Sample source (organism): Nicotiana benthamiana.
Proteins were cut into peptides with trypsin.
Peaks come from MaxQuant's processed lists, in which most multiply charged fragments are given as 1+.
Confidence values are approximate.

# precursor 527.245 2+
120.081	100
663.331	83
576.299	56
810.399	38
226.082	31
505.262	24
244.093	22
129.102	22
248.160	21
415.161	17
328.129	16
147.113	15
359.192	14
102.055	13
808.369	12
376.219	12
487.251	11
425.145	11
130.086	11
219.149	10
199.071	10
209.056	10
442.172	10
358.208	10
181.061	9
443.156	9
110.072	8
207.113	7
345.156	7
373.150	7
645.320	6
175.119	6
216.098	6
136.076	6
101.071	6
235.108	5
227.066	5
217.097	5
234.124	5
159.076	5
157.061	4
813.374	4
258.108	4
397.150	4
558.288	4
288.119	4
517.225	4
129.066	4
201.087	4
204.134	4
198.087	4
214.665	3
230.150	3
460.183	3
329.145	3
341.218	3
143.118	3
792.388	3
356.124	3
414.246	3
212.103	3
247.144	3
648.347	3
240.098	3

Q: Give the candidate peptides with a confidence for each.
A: ENFSAEQTK (0.99)

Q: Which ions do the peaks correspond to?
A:
y1	147.113
y2	248.160
y3	376.219
y4	505.262
y5	576.299
y6	663.331
y7	810.399
b2	244.093
y1-H2O	129.102
y1-NH3	130.086
y2-H2O	230.150
y3-H2O	358.208
y3-NH3	359.192
y4-H2O	487.251
y5-H2O	558.288
y6-H2O	645.320
y7-H2O	792.388
b2-H2O	226.082
b2-NH3	227.066
b3-H2O	373.150
b4-H2O	460.183
a1	102.055
a2	216.098
int SA	159.076
int AE	201.087
int FS-CO	207.113
int FS-H2O	217.097
int FS	235.108
int EQ-H2O	240.098
int EQ	258.108
int SAE	288.119
int AEQ	329.145
imm. Q	101.071
imm. F	120.081

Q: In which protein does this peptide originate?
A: TOM1-like protein 2 (LOC104236042, A0A1U7XEV1, Nicotiana sylvestris), residues 221 to 229; the same sequence is also encoded elsewhere (other genes: 1).